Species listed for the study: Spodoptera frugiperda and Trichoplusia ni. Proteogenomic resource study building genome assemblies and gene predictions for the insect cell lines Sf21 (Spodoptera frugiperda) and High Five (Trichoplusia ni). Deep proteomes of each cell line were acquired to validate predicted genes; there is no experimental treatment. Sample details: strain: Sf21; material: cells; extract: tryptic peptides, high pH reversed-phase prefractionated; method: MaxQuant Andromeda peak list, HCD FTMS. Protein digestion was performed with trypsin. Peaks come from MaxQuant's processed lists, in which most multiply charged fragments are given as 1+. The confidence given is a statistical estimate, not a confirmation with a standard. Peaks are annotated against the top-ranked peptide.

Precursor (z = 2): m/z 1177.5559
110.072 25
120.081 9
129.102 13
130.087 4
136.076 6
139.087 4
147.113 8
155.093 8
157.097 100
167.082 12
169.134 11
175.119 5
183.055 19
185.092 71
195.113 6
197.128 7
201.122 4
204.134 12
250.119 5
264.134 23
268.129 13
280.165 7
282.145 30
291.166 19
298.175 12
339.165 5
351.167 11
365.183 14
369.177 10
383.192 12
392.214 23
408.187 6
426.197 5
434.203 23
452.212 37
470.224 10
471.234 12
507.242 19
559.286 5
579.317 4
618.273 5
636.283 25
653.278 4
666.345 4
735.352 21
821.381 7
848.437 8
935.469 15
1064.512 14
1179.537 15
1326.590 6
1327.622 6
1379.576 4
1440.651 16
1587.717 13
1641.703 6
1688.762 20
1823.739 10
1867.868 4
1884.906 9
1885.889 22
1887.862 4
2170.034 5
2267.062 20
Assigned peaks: 157.097 is a(2), 185.092 is b(2), 452.212 is b(5)-H2O, 282.145 is b(3), 636.283 is y(6), 264.134 is b(3)-H2O, 392.214 is y(4), 735.352 is y(7), 2267.062 is y(21), 1688.762 is y(15), 291.166 is y(3), 507.242 is y(5), 1440.651 is y(13), 935.469 is y(9), 1179.537 is y(11), 1064.512 is y(10), 1587.717 is y(14), 129.102 is y(1)-H2O, 298.175 is int(TPV), 383.192 is int(PPST), 204.134 is y(2), 167.082 is b(2)-H2O, 169.134 is int(PV-CO), 351.167 is b(4)-H2O, 470.224 is b(5), 369.177 is b(4), 120.081 is F immonium, 848.437 is y(8), 147.113 is y(1), 280.165 is int(TPV-H2O), 197.128 is int(PV), 195.113 is int(PP), 2170.034 is y(20), 618.273 is y(6)-H2O, 559.286 is int(PVTFN), 579.317 is int(PPSTPV), 130.087 is y(1)-NH3, 1867.868 is y(17)-NH3, 201.122 is int(VT), 666.345 is b(7)
Sequences that fit:
1. SPPSTPVTFNFDESLVEDTSGK 99%
Theoretical neutral mass: 2353.0962 Da | Error: +0.5 ppm | Cleavages seen: 19 of 21 | Residues whose order the peaks leave open: P6-V7, N10-F11